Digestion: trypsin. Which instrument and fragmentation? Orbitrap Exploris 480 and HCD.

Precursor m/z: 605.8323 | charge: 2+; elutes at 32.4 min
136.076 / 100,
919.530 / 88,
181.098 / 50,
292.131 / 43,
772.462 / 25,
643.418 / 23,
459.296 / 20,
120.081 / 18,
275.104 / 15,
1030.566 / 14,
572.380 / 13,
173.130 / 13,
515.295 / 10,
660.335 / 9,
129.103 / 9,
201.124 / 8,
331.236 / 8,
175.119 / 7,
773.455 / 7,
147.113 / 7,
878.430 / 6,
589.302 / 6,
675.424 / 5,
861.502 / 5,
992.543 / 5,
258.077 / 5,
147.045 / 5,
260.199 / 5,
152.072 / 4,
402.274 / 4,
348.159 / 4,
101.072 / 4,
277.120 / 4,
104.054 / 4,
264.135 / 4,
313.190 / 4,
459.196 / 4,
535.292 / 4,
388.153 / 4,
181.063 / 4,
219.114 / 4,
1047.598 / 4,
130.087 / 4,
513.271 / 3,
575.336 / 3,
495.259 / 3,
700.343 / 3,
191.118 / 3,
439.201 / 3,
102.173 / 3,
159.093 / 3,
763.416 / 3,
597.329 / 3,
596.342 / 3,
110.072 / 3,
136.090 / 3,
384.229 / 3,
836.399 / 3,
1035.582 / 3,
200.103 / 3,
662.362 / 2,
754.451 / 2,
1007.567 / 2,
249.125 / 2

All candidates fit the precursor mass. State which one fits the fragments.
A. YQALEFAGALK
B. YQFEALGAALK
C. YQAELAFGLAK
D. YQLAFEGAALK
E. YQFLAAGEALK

Best fit: B
b and y ions matched in the spectrum: 7 for A, 12 for B, 5 for C, 8 for D and 8 for E.

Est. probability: 99%
Peak assignments: y1 (147.113), y2 (260.199), y3 (331.236), y4 (402.274), y5 (459.296), y6 (572.380), y7 (643.418), y8 (772.462), y9 (919.530), y10 (1047.598), b2 (292.131), b3 (439.201), y1-H2O (129.103), y1-NH3 (130.087), y8-H2O (754.451), y10-NH3 (1030.566), y10-H2O²⁺ (515.295), b2-NH3 (275.104), a2 (264.135), internal GAA (200.103), internal FE-CO (249.125), internal FE (277.120), internal ALGA (313.190), internal FEA (348.159), Q immonium (101.072), F immonium (120.081), Y immonium (136.076)